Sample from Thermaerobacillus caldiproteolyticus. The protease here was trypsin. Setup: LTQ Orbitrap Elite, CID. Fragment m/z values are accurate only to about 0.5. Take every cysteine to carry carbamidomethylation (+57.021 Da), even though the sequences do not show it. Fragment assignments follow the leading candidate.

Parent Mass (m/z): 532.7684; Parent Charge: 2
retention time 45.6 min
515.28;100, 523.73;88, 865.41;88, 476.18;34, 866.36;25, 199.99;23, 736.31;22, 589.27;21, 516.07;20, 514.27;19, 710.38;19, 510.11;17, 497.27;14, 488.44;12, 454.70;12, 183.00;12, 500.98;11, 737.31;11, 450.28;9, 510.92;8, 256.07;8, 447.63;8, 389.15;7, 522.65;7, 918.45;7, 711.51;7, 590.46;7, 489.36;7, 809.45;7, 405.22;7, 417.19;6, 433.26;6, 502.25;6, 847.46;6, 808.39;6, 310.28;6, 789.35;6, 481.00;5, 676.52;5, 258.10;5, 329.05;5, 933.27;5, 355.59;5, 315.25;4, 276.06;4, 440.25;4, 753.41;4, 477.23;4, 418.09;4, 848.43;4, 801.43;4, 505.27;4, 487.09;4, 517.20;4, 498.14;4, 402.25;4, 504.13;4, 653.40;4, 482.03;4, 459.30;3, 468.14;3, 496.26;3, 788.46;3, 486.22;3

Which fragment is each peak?
183.00 [b2-17], 199.99 [b2], 258.10 [y2-18], 276.06 [y2], 329.05 [b3], 389.15 [y3], 476.18 [y4], 477.23 [y4 iso1], 497.27 [y8^2], 523.73 [precursor-18^2], 589.27 [y5], 590.46 [y5 iso1], 736.31 [y6], 737.31 [y6 iso1], 789.35 [b7], 865.41 [y7], 866.36 [y7 iso1], 918.45 [b8]

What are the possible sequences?
AQEM(ox)ISLEK
Confidence: 99%

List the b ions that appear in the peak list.
b2, b3, b7 and b8.

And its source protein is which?
Iron complex transport system substrate-binding protein (HNR31_001418, A0A7V9Z5X2), residues 248 to 256.